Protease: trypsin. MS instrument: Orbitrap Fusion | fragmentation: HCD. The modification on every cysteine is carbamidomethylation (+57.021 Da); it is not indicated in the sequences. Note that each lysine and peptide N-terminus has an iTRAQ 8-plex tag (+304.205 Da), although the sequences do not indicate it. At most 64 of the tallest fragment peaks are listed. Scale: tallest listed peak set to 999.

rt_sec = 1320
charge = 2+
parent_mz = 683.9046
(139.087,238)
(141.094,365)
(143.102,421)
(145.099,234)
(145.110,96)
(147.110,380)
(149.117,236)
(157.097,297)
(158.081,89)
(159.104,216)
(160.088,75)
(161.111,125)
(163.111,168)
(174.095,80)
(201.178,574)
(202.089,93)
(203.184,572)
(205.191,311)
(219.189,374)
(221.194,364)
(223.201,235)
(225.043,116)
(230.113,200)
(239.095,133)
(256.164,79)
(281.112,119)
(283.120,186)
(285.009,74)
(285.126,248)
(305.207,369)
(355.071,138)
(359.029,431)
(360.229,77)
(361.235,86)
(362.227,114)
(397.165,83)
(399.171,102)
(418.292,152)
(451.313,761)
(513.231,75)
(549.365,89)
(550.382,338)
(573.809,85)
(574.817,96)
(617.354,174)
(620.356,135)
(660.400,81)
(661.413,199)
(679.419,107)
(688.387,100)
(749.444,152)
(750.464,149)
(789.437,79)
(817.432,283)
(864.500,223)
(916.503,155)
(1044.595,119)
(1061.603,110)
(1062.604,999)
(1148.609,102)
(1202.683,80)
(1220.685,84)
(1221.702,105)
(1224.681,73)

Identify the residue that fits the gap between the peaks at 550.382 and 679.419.
Taking the difference yields 129.037, in agreement with glutamate (E), residue mass 129.043.

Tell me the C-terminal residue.
Lysine, symbol K.

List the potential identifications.
PTNAEVK - confident, 99%

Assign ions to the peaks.
451.313 y1+, 550.382 y2+, 617.354 b3+, 661.413 y3-H2O+, 679.419 y3+, 688.387 b4+, 750.464 y4+, 789.437 a5+, 817.432 b5+, 864.500 y5+, 916.503 b6+

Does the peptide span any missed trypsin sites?
It has none.